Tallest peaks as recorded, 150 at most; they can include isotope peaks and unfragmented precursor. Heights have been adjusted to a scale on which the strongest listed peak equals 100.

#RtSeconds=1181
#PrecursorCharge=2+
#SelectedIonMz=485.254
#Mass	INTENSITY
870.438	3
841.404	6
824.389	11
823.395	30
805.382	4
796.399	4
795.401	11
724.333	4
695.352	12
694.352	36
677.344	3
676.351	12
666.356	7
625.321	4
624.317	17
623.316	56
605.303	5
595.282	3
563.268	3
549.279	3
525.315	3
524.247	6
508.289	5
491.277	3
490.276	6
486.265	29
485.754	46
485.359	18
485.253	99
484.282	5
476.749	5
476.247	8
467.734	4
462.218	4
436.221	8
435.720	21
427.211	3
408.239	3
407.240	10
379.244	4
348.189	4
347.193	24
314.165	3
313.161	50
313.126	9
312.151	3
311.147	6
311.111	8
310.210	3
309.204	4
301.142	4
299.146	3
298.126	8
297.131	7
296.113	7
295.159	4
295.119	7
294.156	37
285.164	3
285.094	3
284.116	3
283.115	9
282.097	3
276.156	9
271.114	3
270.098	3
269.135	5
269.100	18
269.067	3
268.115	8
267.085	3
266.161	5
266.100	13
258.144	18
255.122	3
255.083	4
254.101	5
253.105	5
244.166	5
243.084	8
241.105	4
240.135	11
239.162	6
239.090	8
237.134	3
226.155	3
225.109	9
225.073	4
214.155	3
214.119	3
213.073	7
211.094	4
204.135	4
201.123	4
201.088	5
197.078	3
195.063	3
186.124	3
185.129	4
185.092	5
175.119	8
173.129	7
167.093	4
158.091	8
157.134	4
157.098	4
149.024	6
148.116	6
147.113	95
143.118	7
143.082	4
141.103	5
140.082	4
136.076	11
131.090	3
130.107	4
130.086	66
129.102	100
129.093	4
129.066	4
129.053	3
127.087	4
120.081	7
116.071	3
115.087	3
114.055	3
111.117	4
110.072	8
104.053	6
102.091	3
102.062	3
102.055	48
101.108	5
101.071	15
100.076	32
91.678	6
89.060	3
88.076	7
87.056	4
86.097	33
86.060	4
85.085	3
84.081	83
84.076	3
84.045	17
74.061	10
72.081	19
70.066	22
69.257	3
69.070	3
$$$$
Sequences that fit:
#1 VH(cam)LTDAEK (0.45)
#2 (cam)-VHLTDAEK (0.30)
Positional isomers that this scan does not fully resolve.
Observed mass: 968.493 Da
Ions assigned (first sequence): {"72.081": "imm(V)", "74.061": "imm(T)", "84.045": "imm(E-H2O)", "84.081": "imm(K-NH3)", "85.085": "imm(K-NH3) iso1", "86.097": "imm(L/I)", "101.108": "imm(K)", "102.055": "imm(E)", "110.072": "imm(H)", "129.102": "y1-H2O", "130.086": "y1-NH3", "130.107": "y1-H2O iso1", "131.090": "y1-NH3 iso1", "147.113": "y1", "148.116": "y1 iso1", "201.088": "int. AE", "258.144": "y2-H2O", "266.161": "a2", "276.156": "y2", "294.156": "b2", "295.159": "b2 iso1", "347.193": "y3", "379.244": "a3", "407.240": "b3", "435.720": "y7^2+", "436.221": "y7^2+ iso1", "462.218": "y4", "476.247": "precursor-H2O^2+", "476.749": "precursor-H2O^2+ iso1", "485.253": "precursor^2+", "485.754": "precursor^2+ iso1", "490.276": "b4-H2O", "491.277": "b4-H2O iso1", "508.289": "b4", "524.247": "int. H(cam)LTD", "563.268": "y5", "605.303": "b5-H2O", "623.316": "b5", "624.317": "b5 iso1", "625.321": "b5 iso2", "666.356": "a6", "676.351": "y6", "694.352": "b6", "695.352": "b6 iso1", "795.401": "a7", "796.399": "a7 iso1", "805.382": "b7-H2O", "823.395": "b7", "870.438": "y7"}

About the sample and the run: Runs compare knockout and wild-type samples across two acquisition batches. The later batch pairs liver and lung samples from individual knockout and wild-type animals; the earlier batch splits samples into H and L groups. Experimental condition: material: lung. Peptides were produced with trypsin as the protease. Fragmented using HCD.